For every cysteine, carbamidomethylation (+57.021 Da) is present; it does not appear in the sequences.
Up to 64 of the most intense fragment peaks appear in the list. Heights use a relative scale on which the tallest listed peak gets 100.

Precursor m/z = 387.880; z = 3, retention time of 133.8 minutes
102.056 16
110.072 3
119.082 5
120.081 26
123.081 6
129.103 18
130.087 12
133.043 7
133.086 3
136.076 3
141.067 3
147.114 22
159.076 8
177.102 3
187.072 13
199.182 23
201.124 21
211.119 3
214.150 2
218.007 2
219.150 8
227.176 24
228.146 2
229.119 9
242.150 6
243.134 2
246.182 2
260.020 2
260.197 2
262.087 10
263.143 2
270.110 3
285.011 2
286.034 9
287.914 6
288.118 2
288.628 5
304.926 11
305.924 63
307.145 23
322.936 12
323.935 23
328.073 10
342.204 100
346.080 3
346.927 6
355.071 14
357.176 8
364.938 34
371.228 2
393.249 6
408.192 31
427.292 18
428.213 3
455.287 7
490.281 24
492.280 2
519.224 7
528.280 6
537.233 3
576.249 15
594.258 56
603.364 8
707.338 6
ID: ILDILGETCK
Match confidence: almost certain, 99%
Modified residues: only the fixed ones
Molecular formula: C50H88N12O17S
Calculated monoisotopic mass: 1160.6111 Da
Explained intensity: 58%
Precursor neutral mass: 1160.618 Da
Order not shown by the fragments: none
Fragment annotation:
102.056 16 immonium E
110.072 3 unknown
119.082 5 unknown
120.081 26 unknown
123.081 6 unknown
129.103 18 y1-H2O
130.087 12 y1-NH3
133.043 7 immonium C(cam)
133.086 3 unknown
136.076 3 unknown
141.067 3 unknown
147.114 22 y1
159.076 8 GE-CO internal
177.102 3 unknown
187.072 13 GE internal
199.182 23 a2
201.124 21 LD-CO internal
211.119 3 unknown
214.150 2 unknown
218.007 2 unknown
219.150 8 unknown
227.176 24 b2
228.146 2 unknown
229.119 9 LD internal
242.150 6 unknown
243.134 2 unknown
246.182 2 unknown
260.020 2 unknown
260.197 2 unknown
262.087 10 TC internal
263.143 2 unknown
270.110 3 GET-H2O internal
285.011 2 unknown
286.034 9 unknown
287.914 6 unknown
288.118 2 GET internal
288.628 5 y5-H2O++
304.926 11 unknown
305.924 63 unknown
307.145 23 y2
322.936 12 unknown
323.935 23 unknown
328.073 10 unknown
342.204 100 b3
346.080 3 unknown
346.927 6 unknown
355.071 14 unknown
357.176 8 unknown
364.938 34 unknown
371.228 2 unknown
393.249 6 unknown
408.192 31 y3
427.292 18 a4
428.213 3 unknown
455.287 7 b4
490.281 24 unknown
492.280 2 unknown
519.224 7 y4-H2O
528.280 6 unknown
537.233 3 y4
576.249 15 y5-H2O
594.258 56 y5
603.364 8 unknown
707.338 6 y6

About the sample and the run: Source organism: Homo sapiens. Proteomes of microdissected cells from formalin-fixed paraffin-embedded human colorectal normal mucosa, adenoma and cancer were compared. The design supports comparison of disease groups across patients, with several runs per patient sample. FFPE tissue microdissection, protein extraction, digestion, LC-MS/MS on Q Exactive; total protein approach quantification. The sample: material: colorectal tissue, microdissected cells (FFPE); clinical group: adenoma. Digested with trypsin. Fragmentation by HCD.